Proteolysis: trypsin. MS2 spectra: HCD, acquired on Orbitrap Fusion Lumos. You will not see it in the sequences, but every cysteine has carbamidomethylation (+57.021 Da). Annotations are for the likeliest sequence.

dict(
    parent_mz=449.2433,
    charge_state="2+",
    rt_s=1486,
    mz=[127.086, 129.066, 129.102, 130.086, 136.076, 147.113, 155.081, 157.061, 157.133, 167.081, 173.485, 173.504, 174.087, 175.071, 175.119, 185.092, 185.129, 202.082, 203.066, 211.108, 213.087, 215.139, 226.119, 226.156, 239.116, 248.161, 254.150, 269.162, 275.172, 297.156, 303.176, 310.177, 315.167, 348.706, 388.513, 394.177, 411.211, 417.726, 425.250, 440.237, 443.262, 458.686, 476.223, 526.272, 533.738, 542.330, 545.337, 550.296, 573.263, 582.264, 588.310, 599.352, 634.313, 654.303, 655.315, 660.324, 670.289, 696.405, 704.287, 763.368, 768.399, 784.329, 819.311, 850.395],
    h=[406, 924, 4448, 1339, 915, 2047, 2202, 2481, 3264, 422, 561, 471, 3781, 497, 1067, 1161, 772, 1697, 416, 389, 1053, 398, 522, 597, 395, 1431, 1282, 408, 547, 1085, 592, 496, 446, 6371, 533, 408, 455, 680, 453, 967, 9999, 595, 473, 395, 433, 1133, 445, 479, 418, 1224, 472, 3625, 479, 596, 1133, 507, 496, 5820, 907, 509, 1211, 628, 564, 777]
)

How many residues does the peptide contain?
10 residues.

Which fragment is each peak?
y1	147.113
y3	275.172
y5	443.262
y6	542.330
y7	599.352
y8	696.405
y8++	348.706
b2	202.082
y1-H2O	129.102
y1-NH3	130.086
a2	174.087
precursor-H2O++	440.237
PG-CO internal	127.086
AG internal	129.066
PG internal	155.081
SP-H2O internal	167.081
SP internal	185.092
PAG internal	226.119
PGV internal	254.150
PAGA internal	297.156

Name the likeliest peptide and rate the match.
NSPGVPAGAK (prob. 99%)